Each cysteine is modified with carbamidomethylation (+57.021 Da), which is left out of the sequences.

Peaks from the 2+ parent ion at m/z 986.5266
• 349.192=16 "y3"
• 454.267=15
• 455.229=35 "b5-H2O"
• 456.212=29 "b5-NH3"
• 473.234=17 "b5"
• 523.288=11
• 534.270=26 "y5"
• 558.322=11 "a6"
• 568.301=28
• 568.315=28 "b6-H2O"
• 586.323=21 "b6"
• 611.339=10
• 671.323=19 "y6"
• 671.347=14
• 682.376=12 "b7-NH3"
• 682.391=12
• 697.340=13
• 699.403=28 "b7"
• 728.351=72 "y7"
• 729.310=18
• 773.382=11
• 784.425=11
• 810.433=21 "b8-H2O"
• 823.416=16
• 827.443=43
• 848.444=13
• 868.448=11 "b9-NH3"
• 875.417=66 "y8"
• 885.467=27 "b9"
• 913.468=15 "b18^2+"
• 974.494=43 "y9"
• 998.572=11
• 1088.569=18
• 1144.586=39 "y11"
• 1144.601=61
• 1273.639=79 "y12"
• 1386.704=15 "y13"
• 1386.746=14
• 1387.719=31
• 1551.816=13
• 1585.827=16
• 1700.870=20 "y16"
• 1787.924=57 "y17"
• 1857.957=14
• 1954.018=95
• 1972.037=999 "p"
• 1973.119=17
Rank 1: LASNSLLEGLVFGHNAAMK
Estimated confidence: firm
Lower-ranked matches: nothing close
Modified residues: none; Formula: C87H142N24O26S; Intensity explained: 77%; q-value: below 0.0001; Source protein: L-aspartate oxidase (nadB, A0A3M7TCR6); Position in protein: 386-404; Protein's organism: Chryseobacterium nematophagum; Measured neutral mass: 1971.039 Da; Residues whose order the peaks leave open: L1-A2, N4-S5, N15-A16, A17-M18

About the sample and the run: The sample under study is from Chryseobacterium nematophagum. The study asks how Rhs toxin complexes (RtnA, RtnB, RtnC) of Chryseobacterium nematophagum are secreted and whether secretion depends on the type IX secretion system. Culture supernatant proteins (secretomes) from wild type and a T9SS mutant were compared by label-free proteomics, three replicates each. Recorded for this sample: material: culture supernatant (secreted proteins); time: overnight culture; extract: TCA precipitation. The digestion used trypsin. These spectra were measured on timsTOF HT.